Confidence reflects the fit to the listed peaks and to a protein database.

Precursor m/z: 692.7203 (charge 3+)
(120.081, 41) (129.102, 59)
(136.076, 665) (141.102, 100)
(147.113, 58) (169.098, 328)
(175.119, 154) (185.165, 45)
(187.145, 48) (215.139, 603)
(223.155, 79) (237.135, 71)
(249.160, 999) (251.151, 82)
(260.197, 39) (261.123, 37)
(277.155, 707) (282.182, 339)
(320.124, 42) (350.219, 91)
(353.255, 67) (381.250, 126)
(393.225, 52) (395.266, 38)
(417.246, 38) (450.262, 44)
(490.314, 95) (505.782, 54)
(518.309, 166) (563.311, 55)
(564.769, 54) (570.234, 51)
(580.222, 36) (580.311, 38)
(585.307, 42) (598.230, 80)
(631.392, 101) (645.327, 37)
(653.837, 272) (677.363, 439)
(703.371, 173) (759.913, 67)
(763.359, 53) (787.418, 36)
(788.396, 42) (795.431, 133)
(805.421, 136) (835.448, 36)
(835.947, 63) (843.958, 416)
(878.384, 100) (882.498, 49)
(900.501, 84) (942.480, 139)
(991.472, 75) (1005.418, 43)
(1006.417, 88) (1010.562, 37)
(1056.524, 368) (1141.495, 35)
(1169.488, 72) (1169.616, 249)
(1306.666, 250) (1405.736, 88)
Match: YLLPAIVHINHQPYLER, confident, 99%
Modified residues: none | Chemical formula: C98H150N26O24 | Theoretical neutral mass: 2075.1316 Da | Precursor mass error: +3.6 ppm | Intensity explained: 78% | Backbone bonds with an ion: 14 of 16 | Organism: Homo sapiens | Neutral mass: 2075.139 Da
Fragment annotation: y1 175.119 | y3 417.246 | y4 580.311 | y5 677.363 | y6 805.421 | y7 942.480 | y8 1056.524 | y9 1169.616 | y9(2+) 585.307 | y10 1306.666 | y10(2+) 653.837 | y11 1405.736 | y11(2+) 703.371 | y12(2+) 759.913 | y13(2+) 795.431 | y14(2+) 843.958 | y15(2+) 900.501 | b2 277.155 | y6-H2O 787.418 | y6-NH3 788.396 | y10-NH3(2+) 645.327 | y14-NH3(2+) 835.448 | a2 249.160 | PA-CO internal 141.102 | PA internal 169.098 | HI-CO internal 223.155 | VH internal 237.135 | HI internal 251.151 | PY internal 261.123 | LPA internal 282.182 | IVH internal 350.219 | PAIV internal 381.250 | LLPA internal 395.266 | PAIVH internal 518.309 | PAIVHI internal 631.392 | immonium Y 136.076 | y14-NH3(2+) iso1 835.947

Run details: Sample species: Homo sapiens. The peptide ions were fragmented by HCD.